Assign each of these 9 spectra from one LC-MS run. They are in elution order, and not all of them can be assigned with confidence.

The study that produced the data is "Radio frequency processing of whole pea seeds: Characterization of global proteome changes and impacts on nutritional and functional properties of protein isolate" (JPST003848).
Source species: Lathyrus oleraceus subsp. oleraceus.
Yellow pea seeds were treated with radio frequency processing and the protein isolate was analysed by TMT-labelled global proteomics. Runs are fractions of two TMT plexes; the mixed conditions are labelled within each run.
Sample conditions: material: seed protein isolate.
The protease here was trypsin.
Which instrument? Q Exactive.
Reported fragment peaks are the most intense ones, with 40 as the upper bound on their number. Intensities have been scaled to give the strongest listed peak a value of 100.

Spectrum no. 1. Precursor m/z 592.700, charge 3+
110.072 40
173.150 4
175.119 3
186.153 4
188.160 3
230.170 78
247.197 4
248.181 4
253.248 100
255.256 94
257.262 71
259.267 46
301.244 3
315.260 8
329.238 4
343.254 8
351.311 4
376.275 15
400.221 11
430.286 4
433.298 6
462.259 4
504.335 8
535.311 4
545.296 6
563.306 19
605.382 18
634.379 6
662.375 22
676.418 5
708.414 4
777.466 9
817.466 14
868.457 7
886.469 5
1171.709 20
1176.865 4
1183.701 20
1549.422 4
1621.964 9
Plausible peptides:
1) (+229.16)-ISATK(+229.16)PDATGK(+229.16) | 90%
Elemental formula: C70[13C]12H141N16[15N]3O23
Theoretical neutral mass: 1775.0761 Da
Neutral mass: 1775.078 Da
Assigned peaks: 230.170 (tag ion) | 1171.709 (b7) | 605.382 (y4) | 376.275 (y1) | 817.466 (y6) | 315.260 (a1) | 343.254 (b1) | 433.298 (y2) | 430.286 (b2) | 708.414 (y10-H2O++)

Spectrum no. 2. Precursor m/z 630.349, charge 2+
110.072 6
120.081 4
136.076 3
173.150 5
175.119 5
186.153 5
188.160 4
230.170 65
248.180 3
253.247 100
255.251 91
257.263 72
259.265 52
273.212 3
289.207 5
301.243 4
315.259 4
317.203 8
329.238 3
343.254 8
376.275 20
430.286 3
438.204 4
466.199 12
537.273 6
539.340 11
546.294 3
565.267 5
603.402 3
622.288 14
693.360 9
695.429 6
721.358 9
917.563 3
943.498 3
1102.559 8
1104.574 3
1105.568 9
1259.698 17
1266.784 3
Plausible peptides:
1) [+229.1629]-SC[+45.9877]VGVYK[+229.1629] | 85%
Neutral mass: 1258.683 Da
Assigned peaks: 230.170 (tag ion) | 376.275 (y1) | 1259.698 (precursor) | 622.288 (b4) | 466.199 (b2) | 539.340 (y2) | 693.360 (a5) | 721.358 (b5) | 317.203 (b1) | 537.273 (a3) | 695.429 (y4) | 565.267 (b3) | 289.207 (a1) | 438.204 (a2) | 943.498 (y6) | 136.076 (Imm-Y)

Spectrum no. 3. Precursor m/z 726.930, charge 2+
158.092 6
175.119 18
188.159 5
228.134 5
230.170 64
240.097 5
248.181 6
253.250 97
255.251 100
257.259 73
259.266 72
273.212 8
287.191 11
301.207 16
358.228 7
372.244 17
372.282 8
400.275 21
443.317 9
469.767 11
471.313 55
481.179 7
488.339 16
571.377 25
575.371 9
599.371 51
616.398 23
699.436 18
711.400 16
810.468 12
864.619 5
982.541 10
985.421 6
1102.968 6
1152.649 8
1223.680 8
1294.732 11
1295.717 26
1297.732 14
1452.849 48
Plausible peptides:
1) (+229.16)-AAVSH(+15.99)VQQVLR | 75%
Neutral mass: 1451.845 Da
Assigned peaks: 230.170 (tag ion) | 471.313 (b3) | 1452.849 (precursor) | 175.119 (y1) | 372.244 (b2) | 301.207 (b1) | 711.400 (b5) | 810.468 (b6) | 469.767 (b7++) | 982.541 (y8) | 443.317 (a3) | 273.212 (a1) | 1152.649 (y10) | 158.092 (y1-NH3)

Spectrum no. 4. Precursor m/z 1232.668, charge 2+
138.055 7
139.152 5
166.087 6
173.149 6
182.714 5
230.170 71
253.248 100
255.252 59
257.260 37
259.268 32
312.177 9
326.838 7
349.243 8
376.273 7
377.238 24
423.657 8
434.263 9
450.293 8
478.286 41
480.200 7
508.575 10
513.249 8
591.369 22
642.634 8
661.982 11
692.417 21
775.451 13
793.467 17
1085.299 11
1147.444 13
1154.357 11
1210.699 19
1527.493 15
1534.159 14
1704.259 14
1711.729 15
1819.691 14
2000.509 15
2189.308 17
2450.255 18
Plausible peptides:
1) (+229.16)-FTLTTYSPN(+0.98)GVSITTSSTK(+229.16) | 75%
2) (+229.16)-FTLTTYSPNGVSITTSSTK(+229.16) at M+1 | 5%
The extra dalton could be deamidation or an isotope peak.
Neutral mass: 2463.321 Da
Assigned peaks under the best match: 230.170 (tag ion) | 478.286 (b2) | 377.238 (b1) | 591.369 (b3) | 692.417 (b4) | 793.467 (b5) | 775.451 (b5-H2O) | 349.243 (a1) | 450.293 (a2) | 376.273 (y1)

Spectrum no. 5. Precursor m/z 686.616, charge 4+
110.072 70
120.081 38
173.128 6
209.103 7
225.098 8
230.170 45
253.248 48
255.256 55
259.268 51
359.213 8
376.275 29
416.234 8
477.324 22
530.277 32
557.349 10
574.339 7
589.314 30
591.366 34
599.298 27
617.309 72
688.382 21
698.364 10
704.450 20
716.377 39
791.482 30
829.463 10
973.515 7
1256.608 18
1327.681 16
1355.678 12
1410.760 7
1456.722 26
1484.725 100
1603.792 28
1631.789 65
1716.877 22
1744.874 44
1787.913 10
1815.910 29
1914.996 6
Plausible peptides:
1) (+229.16)-EGNSVLSGFNVEFLAHSLNTK(+229.16) + a sodium ion in place of a proton (+21.982 Da) (site open) | 90%
Neutral mass: 2742.435 Da
Assigned peaks: 1484.725 (b12) | 617.309 (b4) | 110.072 (Imm-H) | 1631.789 (b13) | 230.170 (tag ion) | 1744.874 (b14) | 716.377 (b5) | 120.081 (Imm-F) | 591.366 (y3) | 530.277 (b3) | 791.482 (y5) | 589.314 (a4) | 376.275 (y1) | 1815.910 (b15) | 1603.792 (a13) | 599.298 (b4-H2O) | 1456.722 (a12) | 1716.877 (a14) | 477.324 (y2) | 688.382 (a5) | 704.450 (y4) | 698.364 (b5-H2O) | 1787.913 (a15) | 829.463 (b6) | 225.098 (int(HS)) | 416.234 (b2) | 359.213 (b1) | 1410.760 (y10) | 574.339 (y3-NH3) | 973.515 (b8) | 209.103 (int(AH)) | 1914.996 (y15)

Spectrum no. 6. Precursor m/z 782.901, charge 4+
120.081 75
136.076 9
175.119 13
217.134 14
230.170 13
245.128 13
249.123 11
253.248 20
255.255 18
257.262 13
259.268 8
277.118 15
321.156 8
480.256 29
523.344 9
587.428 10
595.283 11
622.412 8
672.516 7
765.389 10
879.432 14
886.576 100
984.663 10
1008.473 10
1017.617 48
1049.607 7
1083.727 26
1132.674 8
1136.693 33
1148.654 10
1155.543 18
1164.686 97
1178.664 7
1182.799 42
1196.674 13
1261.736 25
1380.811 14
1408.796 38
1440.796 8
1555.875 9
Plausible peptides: none found
Neutral mass: 3127.575 Da

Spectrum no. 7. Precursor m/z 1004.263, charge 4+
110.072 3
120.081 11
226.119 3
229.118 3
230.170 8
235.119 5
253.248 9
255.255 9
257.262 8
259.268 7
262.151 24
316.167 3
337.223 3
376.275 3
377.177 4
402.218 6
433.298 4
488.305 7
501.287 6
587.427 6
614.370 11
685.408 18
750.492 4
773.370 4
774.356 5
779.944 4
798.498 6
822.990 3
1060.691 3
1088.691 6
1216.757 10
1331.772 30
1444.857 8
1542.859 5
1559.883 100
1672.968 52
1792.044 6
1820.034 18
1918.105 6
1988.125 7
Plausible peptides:
1) [+229.1629]-K[+229.1629]YPQLQDLDLFVSC[+45.9877]VEINEGALM[+15.9949]LPHYN[+0.9840]SR | 85%
Neutral mass: 4013.023 Da
Assigned peaks: 1559.883 (b9) | 1672.968 (b10) | 1331.772 (b7) | 262.151 (y2) | 1820.034 (b11) | 120.081 (Imm-F) | 230.170 (tag ion) | 1444.857 (b8) | 1988.125 (b13-H2O) | 488.305 (b4++) | 587.427 (b1) | 1088.691 (b5) | 1792.044 (a11) | 774.356 (y6) | 235.119 (int(PH)) | 1542.859 (b9-NH3) | 750.492 (b2) | 377.177 (y3) | 110.072 (Imm-H) | 226.119 (int(PQ)) | 229.118 (int(DL)) | 1060.691 (a5)

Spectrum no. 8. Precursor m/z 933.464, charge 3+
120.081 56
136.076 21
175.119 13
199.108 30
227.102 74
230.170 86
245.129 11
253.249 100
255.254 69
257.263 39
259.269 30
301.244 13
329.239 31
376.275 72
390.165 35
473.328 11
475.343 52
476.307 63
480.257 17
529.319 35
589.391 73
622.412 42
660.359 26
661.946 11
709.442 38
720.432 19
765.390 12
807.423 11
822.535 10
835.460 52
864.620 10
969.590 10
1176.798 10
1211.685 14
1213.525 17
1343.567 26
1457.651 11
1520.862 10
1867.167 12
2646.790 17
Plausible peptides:
1) [+229.1629]-VFIMDNC[+45.9877]DELMPEYLSFVK[+229.1629] at M+1 | 90%
Neutral mass: 2797.370 Da (M+1 peak)
Assigned peaks: 230.170 (tag ion) | 227.102 (int(PE)) | 589.391 (b3) | 376.275 (y1) | 476.307 (b2) | 120.081 (Imm-F) | 475.343 (y2) | 835.460 (b5) | 622.412 (y3) | 709.442 (y4) | 390.165 (int(PEY)) | 329.239 (b1) | 199.108 (int(PE-CO)) | 136.076 (Imm-Y) | 720.432 (b4) | 1213.525 (b8) | 1211.685 (y8) | 301.244 (a1) | 822.535 (y5)

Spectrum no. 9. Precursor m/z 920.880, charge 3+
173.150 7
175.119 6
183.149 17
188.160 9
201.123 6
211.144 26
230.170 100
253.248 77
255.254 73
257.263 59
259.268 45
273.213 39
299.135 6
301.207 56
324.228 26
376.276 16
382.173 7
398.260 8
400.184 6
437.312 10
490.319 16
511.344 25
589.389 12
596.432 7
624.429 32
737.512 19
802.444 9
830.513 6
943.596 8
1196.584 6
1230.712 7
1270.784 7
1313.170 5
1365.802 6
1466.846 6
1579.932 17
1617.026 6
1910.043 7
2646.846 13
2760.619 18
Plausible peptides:
1) (+229.16)-APLLIISEDITGEALATLVVNK(+229.16), carrying a sodium ion in place of a proton (+21.982 Da) at an undetermined site | 90%
Neutral mass: 2759.618 Da
Assigned peaks: 230.170 (tag ion) | 301.207 (b1) | 273.213 (a1) | 624.429 (b4) | 324.228 (int(PLL)) | 511.344 (b3) | 737.512 (b5) | 2760.619 (precursor) | 1579.932 (y13) | 490.319 (y2) | 376.276 (y1) | 589.389 (y3) | 437.312 (int(PLLI)) | 398.260 (b2) | 596.432 (a4) | 1230.712 (y21++) | 1365.802 (y11) | 1466.846 (y12)